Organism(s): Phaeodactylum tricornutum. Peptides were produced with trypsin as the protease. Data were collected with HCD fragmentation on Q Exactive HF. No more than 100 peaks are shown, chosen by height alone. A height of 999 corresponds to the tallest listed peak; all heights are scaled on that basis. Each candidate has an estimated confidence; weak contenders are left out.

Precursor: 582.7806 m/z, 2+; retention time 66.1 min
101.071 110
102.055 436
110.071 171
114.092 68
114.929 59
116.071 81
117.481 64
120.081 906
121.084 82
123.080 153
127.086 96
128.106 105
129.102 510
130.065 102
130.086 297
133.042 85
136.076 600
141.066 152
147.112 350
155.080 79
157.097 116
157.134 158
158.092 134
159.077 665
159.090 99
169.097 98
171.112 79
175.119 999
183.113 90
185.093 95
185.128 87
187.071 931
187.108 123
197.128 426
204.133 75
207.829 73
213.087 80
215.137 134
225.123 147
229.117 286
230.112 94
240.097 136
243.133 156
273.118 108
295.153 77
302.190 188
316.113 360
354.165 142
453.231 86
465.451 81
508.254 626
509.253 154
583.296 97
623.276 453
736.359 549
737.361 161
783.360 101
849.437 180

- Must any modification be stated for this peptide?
  No, nothing to report.

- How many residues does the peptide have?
  Number of residues: 10.

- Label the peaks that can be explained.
  175.119: y1, 508.254: y4, 623.276: y5, 736.359: y6, 849.437: y7, 187.071: b2, 316.113: b3, 158.092: y1-NH3, 273.118: y2-NH3, 159.077: a2, 215.137: internal EI-CO, 225.123: internal EI-H2O, 229.117: internal LD, 243.133: internal EI, 102.055: Imm-E, 120.081: Imm-F, 121.084: Imm-F isotope, 509.253: y4 isotope, 737.361: y6 isotope

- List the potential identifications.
  GEEILDAFDR, probability 0.99

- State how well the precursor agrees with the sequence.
  By calculation the m/z is 582.7802, which means an error of +0.7 ppm.

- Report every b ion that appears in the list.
  b2 and b3.

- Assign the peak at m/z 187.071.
  The peak at m/z 187.071 is assigned to b2, which represents the first 2 residues (GE), charge 1+.

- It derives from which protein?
  DUF1995 domain-containing protein (PHATRDRAFT_38261, B7G5D7), residues 397 to 406.